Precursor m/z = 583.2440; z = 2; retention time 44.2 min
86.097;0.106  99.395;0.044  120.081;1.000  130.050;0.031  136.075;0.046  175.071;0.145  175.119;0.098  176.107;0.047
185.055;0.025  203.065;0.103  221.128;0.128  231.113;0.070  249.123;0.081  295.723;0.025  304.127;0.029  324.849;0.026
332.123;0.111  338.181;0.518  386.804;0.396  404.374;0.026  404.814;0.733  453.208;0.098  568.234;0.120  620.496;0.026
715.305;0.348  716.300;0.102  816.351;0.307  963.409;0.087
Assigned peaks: 175.119 y1; 338.181 y2; 453.208 y3; 568.234 y4; 715.305 y5; 816.351 y6; 963.409 y7; 203.065 b2; 185.055 b2-H2O; 332.123 b3-H2O; 175.071 a2; 221.128 internal-FT-CO; 231.113 internal-FT-H2O; 249.123 internal-FT; 120.081 Imm-F; 136.075 Imm-Y
Hits:
#1 DSFTFDDYR (0.99)
Chemical formula: C52H68N12O19 | Explained intensity: 67% | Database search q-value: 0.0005 | Precursor neutral mass: 1164.473 Da | Residues the ladder does not order: D1-S2

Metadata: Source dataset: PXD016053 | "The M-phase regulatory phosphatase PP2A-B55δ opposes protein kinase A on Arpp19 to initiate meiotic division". Source species: Xenopus laevis. The peptides result from digestion with trypsin. Instrument | Q Exactive Plus.